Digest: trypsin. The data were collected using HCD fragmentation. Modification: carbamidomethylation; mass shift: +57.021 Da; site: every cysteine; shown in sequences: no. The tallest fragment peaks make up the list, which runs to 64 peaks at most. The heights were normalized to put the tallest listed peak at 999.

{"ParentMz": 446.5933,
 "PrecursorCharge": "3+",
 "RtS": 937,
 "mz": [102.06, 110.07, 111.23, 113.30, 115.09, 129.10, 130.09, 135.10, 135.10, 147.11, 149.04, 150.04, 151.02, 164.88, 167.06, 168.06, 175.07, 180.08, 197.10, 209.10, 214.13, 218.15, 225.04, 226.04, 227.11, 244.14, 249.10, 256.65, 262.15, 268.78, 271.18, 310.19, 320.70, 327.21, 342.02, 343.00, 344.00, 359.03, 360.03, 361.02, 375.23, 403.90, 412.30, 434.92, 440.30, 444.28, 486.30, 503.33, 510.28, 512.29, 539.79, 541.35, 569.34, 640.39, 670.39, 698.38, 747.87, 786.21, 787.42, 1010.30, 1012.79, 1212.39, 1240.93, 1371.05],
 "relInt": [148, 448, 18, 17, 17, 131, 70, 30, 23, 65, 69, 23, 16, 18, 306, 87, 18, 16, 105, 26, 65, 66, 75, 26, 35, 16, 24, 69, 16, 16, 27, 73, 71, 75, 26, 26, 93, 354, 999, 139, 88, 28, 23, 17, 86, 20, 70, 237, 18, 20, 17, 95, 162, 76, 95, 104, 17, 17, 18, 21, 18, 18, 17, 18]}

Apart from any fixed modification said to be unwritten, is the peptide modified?
None.

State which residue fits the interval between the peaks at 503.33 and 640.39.
Delta = 137.06; match: histidine (H) (residue mass 137.06).

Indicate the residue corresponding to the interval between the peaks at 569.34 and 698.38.
For a gap of 129.04, the match is glutamate (E), with residue mass 129.04.

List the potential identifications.
  GRLLEEHSRIK: 99%

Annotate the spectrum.
- imm E, 102.06
- imm H, 110.07
- y1-H2O, 129.10
- y1-NH3, 130.09
- y1, 147.11
- b2-NH3, 197.10
- b2, 214.13
- b3-NH3, 310.19
- y5 2+, 320.70
- b3, 327.21
- a4, 412.30
- b4, 440.30
- y4-NH3, 486.30
- y4, 503.33
- b9 2+, 539.79
- a5, 541.35
- b5, 569.34
- y5, 640.39
- a6, 670.39
- b6, 698.38

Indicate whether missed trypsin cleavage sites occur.
2 skipped, after R2 and R9.